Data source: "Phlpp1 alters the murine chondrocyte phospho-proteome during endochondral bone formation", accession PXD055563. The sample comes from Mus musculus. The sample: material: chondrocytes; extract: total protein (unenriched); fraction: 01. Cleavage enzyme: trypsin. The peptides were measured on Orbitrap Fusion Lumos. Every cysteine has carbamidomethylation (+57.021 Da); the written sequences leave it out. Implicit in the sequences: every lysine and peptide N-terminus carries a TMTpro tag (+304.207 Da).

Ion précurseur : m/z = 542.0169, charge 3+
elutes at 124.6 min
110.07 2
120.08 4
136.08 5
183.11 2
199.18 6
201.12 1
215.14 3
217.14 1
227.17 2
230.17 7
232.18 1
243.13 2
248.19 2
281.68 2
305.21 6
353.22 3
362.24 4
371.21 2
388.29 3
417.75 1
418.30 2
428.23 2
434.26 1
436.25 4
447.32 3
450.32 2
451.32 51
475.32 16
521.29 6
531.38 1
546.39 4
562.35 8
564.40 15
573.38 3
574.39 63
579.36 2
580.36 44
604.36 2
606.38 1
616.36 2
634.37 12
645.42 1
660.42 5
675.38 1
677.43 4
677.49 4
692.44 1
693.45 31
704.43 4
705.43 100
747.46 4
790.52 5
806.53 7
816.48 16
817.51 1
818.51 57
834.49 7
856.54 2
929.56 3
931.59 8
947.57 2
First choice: GLVMLILEK (near certain, 99%)
PTMs: only the fixed ones
Calculated monoisotopic mass: 1623.0290 Da
Mass error: -0.1 ppm
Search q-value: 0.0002
Measured neutral mass: 1623.029 Da
Order not shown by the fragments: none
Matched peaks:
110.07 2 [none]
120.08 4 [none]
136.08 5 [none]
183.11 2 [none]
199.18 6 [internal LI-CO]
201.12 1 [none]
215.14 3 [internal LE-CO]
217.14 1 [none]
227.17 2 [internal LI]
230.17 7 [none]
232.18 1 [none]
243.13 2 [internal LE]
248.19 2 [none]
281.68 2 [y2-H2O++]
305.21 6 [cleaved tag]
353.22 3 [none]
362.24 4 [b1+]
371.21 2 [none]
388.29 3 [none]
417.75 1 [none]
418.30 2 [none]
428.23 2 [none]
434.26 1 [none]
436.25 4 [none]
447.32 3 [a2+]
450.32 2 [none]
451.32 51 [y1+]
475.32 16 [b2+]
521.29 6 [none]
531.38 1 [none]
546.39 4 [a3+]
562.35 8 [y2-H2O+]
564.40 15 [none]
573.38 3 [none]
574.39 63 [b3+]
579.36 2 [none]
580.36 44 [y2+]
604.36 2 [none]
606.38 1 [none]
616.36 2 [none]
634.37 12 [none]
645.42 1 [none]
660.42 5 [none]
675.38 1 [none]
677.43 4 [a4+]
677.49 4 [none]
692.44 1 [none]
693.45 31 [y3+]
704.43 4 [none]
705.43 100 [b4+]
747.46 4 [none]
790.52 5 [a5+]
806.53 7 [y4+]
816.48 16 [none]
817.51 1 [none]
818.51 57 [b5+]
834.49 7 [none]
856.54 2 [none]
929.56 3 [none]
931.59 8 [b6+]
947.57 2 [none]
Looks chimeric with: ESILSLLIK, charge 3, m/z 542.02; its peaks: b2+ (521.29) | y2+ (564.40) | b3+ (634.37) | y3+ (677.49) | b4+ (747.46) | b5+ (834.49) | b6+ (947.57)